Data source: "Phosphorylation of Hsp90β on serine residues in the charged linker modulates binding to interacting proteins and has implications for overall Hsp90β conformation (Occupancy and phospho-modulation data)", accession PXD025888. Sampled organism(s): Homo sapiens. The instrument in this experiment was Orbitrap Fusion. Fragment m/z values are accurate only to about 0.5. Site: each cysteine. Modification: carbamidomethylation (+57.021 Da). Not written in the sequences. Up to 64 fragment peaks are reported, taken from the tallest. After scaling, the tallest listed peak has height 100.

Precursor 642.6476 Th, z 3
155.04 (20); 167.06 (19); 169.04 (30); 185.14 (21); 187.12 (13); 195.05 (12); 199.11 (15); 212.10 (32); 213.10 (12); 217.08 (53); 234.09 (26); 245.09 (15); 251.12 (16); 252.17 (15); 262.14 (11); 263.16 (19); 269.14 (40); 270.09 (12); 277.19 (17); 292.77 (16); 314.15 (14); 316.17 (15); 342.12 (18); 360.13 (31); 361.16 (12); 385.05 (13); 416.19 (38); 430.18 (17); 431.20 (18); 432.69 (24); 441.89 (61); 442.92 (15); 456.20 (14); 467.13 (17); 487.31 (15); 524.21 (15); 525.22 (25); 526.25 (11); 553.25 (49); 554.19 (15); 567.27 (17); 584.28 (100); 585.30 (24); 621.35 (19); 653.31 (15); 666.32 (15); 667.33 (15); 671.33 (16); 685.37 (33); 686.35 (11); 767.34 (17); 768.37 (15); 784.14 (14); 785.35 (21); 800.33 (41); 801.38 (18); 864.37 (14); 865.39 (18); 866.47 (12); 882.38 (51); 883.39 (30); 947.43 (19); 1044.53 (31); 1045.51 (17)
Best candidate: PNFGHLTDPFDTPAFNK(+8.01) (prob. 0.99)
Mods: a heavy SILAC label on K17
Molecular formula: C83[13C]6H124N20[15N]2O26
Monoisotopic mass: 1924.9199 Da
From protein: Nardilysin (NRDC, O43847)
Protein positions: 411-427
Stretches of unproven order: P1-N2, F3-H5, A14-F15
Explained peaks: 584.28 (y5), 441.89 (b8^2+), 882.38 (b8), 553.25 (b5), 800.33 (y7), 269.14 (y2), 416.19 (y3 or b4), 685.37 (y6), 212.10 (b2), 1044.53 (y9), 883.39 (b8 iso1), 525.22 (a5), 432.69 (b8-18^2+), 585.30 (y5 iso1), 155.04 (y1), 947.43 (y8), 621.35 (b11^2+), 801.38 (y7 iso1), 342.12 (b3-17), 767.34 (b7), 1045.51 (y9 iso1), 567.27 (y5-17), 277.19 (b5^2+), 292.77 (y5^2+), 251.12 (y2-18), 667.33 (y6-18), 487.31 (y4), 554.19 (b5 iso1), 666.32 (b6), 864.37 (b8-18), 195.05 (b2-17), 686.35 (y6 iso1)